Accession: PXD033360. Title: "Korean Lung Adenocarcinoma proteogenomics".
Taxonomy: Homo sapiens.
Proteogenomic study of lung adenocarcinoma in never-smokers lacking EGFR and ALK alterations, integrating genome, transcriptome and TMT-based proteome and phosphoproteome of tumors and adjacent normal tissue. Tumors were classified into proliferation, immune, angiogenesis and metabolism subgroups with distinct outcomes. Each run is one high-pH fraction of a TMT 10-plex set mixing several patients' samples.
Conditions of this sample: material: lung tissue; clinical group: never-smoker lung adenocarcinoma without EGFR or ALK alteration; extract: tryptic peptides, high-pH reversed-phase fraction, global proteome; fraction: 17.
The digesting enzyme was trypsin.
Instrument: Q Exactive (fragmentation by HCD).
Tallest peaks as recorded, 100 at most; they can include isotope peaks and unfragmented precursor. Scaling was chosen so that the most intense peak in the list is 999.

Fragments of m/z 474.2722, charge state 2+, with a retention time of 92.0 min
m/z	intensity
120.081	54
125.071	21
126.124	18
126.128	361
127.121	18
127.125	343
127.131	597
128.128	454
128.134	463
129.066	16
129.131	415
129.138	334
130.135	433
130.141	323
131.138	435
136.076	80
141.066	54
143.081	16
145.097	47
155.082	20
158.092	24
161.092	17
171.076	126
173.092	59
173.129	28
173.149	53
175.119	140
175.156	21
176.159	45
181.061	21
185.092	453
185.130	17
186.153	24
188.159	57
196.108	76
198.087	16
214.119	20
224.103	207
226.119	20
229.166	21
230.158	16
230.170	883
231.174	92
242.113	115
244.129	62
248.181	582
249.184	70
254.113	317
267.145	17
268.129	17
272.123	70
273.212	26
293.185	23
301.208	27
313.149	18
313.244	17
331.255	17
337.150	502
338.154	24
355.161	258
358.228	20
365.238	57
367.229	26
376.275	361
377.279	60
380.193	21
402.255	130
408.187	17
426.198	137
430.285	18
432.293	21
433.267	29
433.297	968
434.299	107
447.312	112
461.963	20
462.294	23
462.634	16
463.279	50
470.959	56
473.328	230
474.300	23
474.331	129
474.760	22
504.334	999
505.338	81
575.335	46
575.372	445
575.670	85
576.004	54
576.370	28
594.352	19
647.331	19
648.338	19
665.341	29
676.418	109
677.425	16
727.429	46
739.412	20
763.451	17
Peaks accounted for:
| m/z | ion |
|---|---|
| 376.275 | y1 +K[+229.1629] |
| 433.297 | y2 +G |
| 504.334 | y3 +A |
| 575.372 | y4 +A |
| 676.418 | y5 +T |
| 763.451 | y6 +S |
| 185.092 | b2 +[+42.0106]-AA |
| 272.123 | b3 +S |
| 254.113 | b3-H2O |
| 355.161 | b4-H2O |
| 426.198 | b5-H2O |
| 244.129 | a3 |
| 129.066 | AG internal |
| 143.081 | AA internal |
| 145.097 | TA-CO internal |
| 155.082 | TA-H2O internal |
| 173.092 | TA internal |
| 230.170 | intact tag |
| 126.124 | tag reporter |
| 126.128 | tag reporter |
| 127.121 | tag reporter |
| 127.125 | tag reporter |
| 127.131 | tag reporter |
| 128.128 | tag reporter |
| 128.134 | tag reporter |
| 129.131 | tag reporter |
| 129.138 | tag reporter |
| 130.135 | tag reporter |
| 130.141 | tag reporter |
| 131.138 | tag reporter |
| 231.174 | intact tag iso1 |
| 377.279 | y1 iso1 |
| 434.299 | y2 iso1 |
| 505.338 | y3 iso1 |
| 677.425 | y5 iso1 |
Top candidate: [+42.0106]-AASTAAGK[+229.1629]
P(correct): 0.99
Modified residues: acetylation on the N-terminus and a TMT 6/10/11-plex tag on K8
Molecular formula: C37[13C]4H71N10[15N]O14
Monoisotopic mass: 946.5287 Da
Precursor mass error: +1.3 ppm
Species: Homo sapiens
Order taken from the database: A1-A2